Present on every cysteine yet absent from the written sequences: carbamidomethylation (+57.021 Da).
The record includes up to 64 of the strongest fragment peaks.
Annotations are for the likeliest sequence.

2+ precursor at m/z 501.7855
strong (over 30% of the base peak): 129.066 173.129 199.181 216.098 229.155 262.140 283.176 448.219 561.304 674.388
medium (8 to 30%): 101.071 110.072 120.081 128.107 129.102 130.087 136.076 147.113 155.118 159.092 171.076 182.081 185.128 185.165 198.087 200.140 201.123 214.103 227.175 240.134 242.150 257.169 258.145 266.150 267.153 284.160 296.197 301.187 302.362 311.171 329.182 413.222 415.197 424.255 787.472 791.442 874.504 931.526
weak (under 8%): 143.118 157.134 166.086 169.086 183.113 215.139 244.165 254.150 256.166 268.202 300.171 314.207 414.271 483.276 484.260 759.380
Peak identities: y4 561.30, y5 674.39, y3 448.22, y2 262.14, int SL-CO 173.13, b3 216.10, int LI-CO 199.18, b2 129.07, y1 147.11, a2 101.07, int LI 227.18, b4-H2O 311.17, int SL 201.12, y1-H2O 129.10, y6 787.47, a4 301.19, imm W 159.09, y7 874.50, y8 931.53, b3-H2O 198.09, int GSL-H2O 240.13, y1-NH3 130.09, b4 329.18, int SLI-H2O 296.20, int IWD 415.20, int GSL 258.15, b5-H2O 424.26, int SLI 314.21, int IW 300.17, int SL-H2O 183.11
Peptide: AGSLIIWDK [99%]
Modified residues: none; Monoisotopic mass: 1001.5546 Da; Share of listed intensity explained: 65%; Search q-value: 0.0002; Precursor neutral mass: 1001.556 Da; Termini: one end was not made by the enzyme

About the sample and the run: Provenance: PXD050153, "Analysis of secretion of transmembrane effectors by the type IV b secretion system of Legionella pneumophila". This one is from Legionella pneumophila. Enzyme used for proteolysis: trypsin. Setup: Q Exactive, HCD.